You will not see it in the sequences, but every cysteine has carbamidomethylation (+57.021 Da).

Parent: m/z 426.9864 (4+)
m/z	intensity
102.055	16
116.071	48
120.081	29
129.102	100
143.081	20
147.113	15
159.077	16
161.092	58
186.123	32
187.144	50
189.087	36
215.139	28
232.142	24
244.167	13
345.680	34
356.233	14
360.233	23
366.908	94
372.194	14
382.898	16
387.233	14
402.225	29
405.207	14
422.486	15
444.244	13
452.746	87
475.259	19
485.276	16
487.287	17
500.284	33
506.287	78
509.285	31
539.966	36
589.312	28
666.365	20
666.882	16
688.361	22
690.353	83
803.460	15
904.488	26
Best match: STGKAN[Deamidated]KITITNDKGR - 0.99
Formula: C70H125N23O26 | Calculated monoisotopic mass: 1703.9166 Da | Precursor error: -0.1 ppm | Share of listed intensity explained: 64% | Bonds covered: 12 of 15 | Order not fixed by the main ion series: A5-K7, G15-R16
What each peak is: 159.077 internal-TG, 161.092 a2, 186.123 internal-GK, 187.144 internal-IT-CO, 189.087 b2, 215.139 internal-IT, 232.142 y2, 345.680 y6++, 360.233 y3, 402.225 y7++, 422.486 p-H2O++++, 452.746 y8++, 475.259 y4, 487.287 y13+++, 500.284 y9-H2O++, 506.287 y14+++, 509.285 y9++, 539.966 y15+++, 589.312 y5, 666.365 y12++, 688.361 b7, 690.353 y6, 904.488 y8

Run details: Origin (species): Homo sapiens. Digestion enzyme: trypsin. Which fragmentation method? HCD.